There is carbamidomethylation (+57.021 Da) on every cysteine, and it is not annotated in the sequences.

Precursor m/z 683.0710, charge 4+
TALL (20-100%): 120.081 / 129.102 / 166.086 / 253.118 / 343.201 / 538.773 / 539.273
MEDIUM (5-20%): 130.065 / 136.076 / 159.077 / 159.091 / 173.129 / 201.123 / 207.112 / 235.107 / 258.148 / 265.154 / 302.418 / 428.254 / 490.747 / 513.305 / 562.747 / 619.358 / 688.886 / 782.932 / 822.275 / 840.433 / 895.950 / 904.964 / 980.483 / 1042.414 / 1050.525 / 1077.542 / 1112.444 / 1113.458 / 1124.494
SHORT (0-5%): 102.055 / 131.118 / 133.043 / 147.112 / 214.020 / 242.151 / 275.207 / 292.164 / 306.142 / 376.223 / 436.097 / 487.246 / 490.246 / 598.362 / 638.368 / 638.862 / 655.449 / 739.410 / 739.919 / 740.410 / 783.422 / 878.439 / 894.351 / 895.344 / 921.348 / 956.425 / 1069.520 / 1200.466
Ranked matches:
  SLGECCDVEDSTTCFNAKGPLLKK	high
PTMs: only the fixed ones | Elemental formula: C113H185N31O41S3 | Precursor error: +1.6 ppm | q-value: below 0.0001 | Protein: Vitamin D-binding protein (GC, P02774) | Protein positions: 371-394
Peaks accounted for:
102.055	imm E
120.081	imm F
129.102	y1-H2O
133.043	imm C(cam)
147.112	y1
173.129	a2
201.123	b2
258.148	b3
275.207	y2
436.097	internal-CCD
638.368	y11++
655.449	y6
688.886	y12++
739.410	y13++
782.932	y14++
822.275	b7
840.433	y15++
895.950	y16-H2O++
904.964	y16++
921.348	b8

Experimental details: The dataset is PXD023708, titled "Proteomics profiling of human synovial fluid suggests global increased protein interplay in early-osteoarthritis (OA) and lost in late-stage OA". This sample is of Homo sapiens origin. The study profiles the synovial fluid proteome of patients with late-stage knee osteoarthritis (arthroplasty), early knee osteoarthritis (arthroscopy for degenerative meniscal tear) and deceased controls without knee osteoarthritis. It examines differential expression and protein co-expression across the groups. Samples were measured mainly by data-independent acquisition, with some data-dependent runs. Conditions of this sample: material: synovial fluid; clinical group: knee osteoarthritis. The digestion used trypsin. MS instrument: Q Exactive HF-X | fragmentation: HCD.